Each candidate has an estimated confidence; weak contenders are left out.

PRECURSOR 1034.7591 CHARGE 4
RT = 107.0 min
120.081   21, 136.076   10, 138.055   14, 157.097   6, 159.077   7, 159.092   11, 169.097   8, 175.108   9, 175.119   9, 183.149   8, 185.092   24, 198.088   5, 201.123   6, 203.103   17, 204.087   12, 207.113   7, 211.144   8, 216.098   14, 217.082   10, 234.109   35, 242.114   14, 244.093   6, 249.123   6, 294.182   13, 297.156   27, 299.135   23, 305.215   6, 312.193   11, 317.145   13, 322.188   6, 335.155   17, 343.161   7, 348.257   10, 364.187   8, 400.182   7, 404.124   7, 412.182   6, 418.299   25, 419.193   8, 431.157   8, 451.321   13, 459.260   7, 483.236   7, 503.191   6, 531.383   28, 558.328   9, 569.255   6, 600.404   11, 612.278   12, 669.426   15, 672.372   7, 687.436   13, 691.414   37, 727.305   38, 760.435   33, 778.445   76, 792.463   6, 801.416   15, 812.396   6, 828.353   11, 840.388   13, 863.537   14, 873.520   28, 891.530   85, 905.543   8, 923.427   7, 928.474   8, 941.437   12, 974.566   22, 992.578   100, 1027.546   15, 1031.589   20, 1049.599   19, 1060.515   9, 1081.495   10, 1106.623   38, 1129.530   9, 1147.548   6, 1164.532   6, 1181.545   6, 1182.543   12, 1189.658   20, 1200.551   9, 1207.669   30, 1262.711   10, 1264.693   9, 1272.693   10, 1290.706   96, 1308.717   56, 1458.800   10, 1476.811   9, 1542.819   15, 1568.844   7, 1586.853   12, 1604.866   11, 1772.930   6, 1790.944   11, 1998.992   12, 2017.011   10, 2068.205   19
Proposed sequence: [+304.2071]-LLC[+57.0215]SITGGTTPAQWEDITGTTPLTFVNEC[+57.0215]VSFTTN
ID confidence: high
Elemental formula: C175[13C]7H284N42[15N]2O61S2; Precursor error: -0.4 ppm; Bond coverage: 17 of 34; Neutral mass: 4135.007 Da; Stretches of unproven order: P11-A12, E15-E28, C29-V30, S31-F32, T34-N35
Annotation: 234.109 (y2), 335.155 (y3), 569.255 (y5), 828.353 (y7), 418.299 (b1), 531.383 (b2), 691.414 (b3), 778.445 (b4), 891.530 (b5), 992.578 (b6), 1049.599 (b7), 1106.623 (b8), 1207.669 (b9), 1308.717 (b10), 1476.811 (b12), 1604.866 (b13), 1790.944 (b14), 216.098 (y2-H2O), 217.082 (y2-NH3), 317.145 (y3-H2O), 760.435 (b4-H2O), 873.520 (b5-H2O), 974.566 (b6-H2O), 1031.589 (b7-H2O), 1189.658 (b9-H2O), 1290.706 (b10-H2O), 1458.800 (b12-H2O), 1586.853 (b13-H2O), 1772.930 (b14-H2O), 2017.011 (b16-H2O), 863.537 (a5), 159.077 (internal TG), 169.097 (internal PA), 175.108 (internal TT-CO), 183.149 (internal PL-CO), 185.092 (internal TT-H2O), 201.123 (internal SI), 203.103 (internal TT), 211.144 (internal PL), 244.093 (internal NE), 249.123 (internal TF), 294.182 (internal TPL-H2O), 297.156 (internal PAQ), 312.193 (internal TPL), 343.161 (internal VNE), 404.124 (internal NEC[+57.0215]), 431.157 (internal WED), 459.260 (internal PLTF), 483.236 (internal PAQW), 503.191 (internal VNEC[+57.0215]), 558.328 (internal PLTFV), 612.278 (internal PAQWE), 672.372 (internal PLTFVN), 727.305 (internal PAQWED), 120.081 (Imm-F), 159.092 (Imm-W), 305.215 (intact tag)

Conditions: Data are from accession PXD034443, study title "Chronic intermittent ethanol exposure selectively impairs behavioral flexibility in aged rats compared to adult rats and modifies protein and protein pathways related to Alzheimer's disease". Sample organism: Rattus norvegicus. Sample conditions: material: hippocampus; time: young adult (8 weeks old at start); tmt mix: ethanol gavage and water gavage rats; fraction: 10. The proteins were cleaved with trypsin. Tandem mass spectra were obtained on Q Exactive HF.